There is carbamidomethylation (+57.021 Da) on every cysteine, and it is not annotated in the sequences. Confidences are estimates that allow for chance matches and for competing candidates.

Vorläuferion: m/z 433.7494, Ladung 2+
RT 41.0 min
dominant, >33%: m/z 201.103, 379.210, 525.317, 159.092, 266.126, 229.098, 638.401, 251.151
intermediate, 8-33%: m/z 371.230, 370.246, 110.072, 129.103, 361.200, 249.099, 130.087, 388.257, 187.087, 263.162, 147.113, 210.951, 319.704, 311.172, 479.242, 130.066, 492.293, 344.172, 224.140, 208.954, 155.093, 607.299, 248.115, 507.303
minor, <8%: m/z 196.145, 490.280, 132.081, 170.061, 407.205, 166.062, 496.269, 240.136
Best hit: [+42.0106]-WIHQLK
Match confidence: 98%
Other possibilities: n/a
PTMs: acetylation on the N-terminus
Chemical formula: C42H63N11O9
Monoisotopic mass: 865.4810 Da
Error: +3.7 ppm
Taxon: Homo sapiens
Observed mass: 865.484 Da
Residues whose order the peaks leave open: none
Peak identities: 147.113 [y1], 388.257 [y3], 525.317 [y4], 263.162 [y4^2+], 638.401 [y5], 319.704 [y5^2+], 229.098 [b1], 479.242 [b3], 607.299 [b4], 129.103 [y1-H2O], 130.087 [y1-NH3], 370.246 [y3-H2O], 371.230 [y3-NH3], 507.303 [y4-H2O], 201.103 [a1], 251.151 [internal IH], 266.126 [internal HQ], 379.210 [internal IHQ], 492.293 [internal IHQL], 110.072 [imm H], 159.092 [imm W]

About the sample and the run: Sample from Homo sapiens. The sample was digested using trypsin. Fragmentation = HCD.